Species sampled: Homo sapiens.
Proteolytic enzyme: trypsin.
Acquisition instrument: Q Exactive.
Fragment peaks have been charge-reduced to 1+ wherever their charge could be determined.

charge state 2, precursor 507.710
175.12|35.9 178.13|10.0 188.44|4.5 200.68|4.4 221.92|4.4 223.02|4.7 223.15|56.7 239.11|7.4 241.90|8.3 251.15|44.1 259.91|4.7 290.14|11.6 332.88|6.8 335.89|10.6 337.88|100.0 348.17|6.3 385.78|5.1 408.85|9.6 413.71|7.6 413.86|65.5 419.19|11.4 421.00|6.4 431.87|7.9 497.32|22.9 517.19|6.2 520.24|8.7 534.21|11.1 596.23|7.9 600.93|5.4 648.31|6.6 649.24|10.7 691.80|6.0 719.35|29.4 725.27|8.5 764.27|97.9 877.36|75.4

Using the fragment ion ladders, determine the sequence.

Given a precursor m/z of 507.710 and a charge of 2+, the neutral mass equals 1013.405 Da.

y series read C-terminus first; origin at water plus a proton (19.018):
y1 175.12: +156.10 = R
y2 290.14: +115.02 = D
y3 419.19: +129.05 = E
y4 534.21: +115.02 = D
y5 649.24: +115.03 = D
y6 764.27: +115.03 = D
y7 877.36: +113.09 = L/I
Step from the last y ion to MH+: 137.05 = H

b ladder as read from the N-terminus, with a proton (1.007) as the base:
b2 251.15: +250.14 = possibly H + L/I
b(n) 596.23: +345.08 = a gap, left open
b(n) 725.27: +129.04 = E
From: last b ion; to: whole peptide (MH+ - H2O); difference: 271.13 = possibly D + R

Matched peptide: HLDDDEDR. Calculated mass: 1013.405 Da. Telling L from I takes more than these masses.

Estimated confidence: high
Peak labels:
175.12: y1
290.14: y2
419.19: y3
534.21: y4
649.24: y5
764.27: y6
877.36: y7
251.15: b2
596.23: b5
725.27: b6
517.19: y4-NH3
348.17: b3-H2O
223.15: a2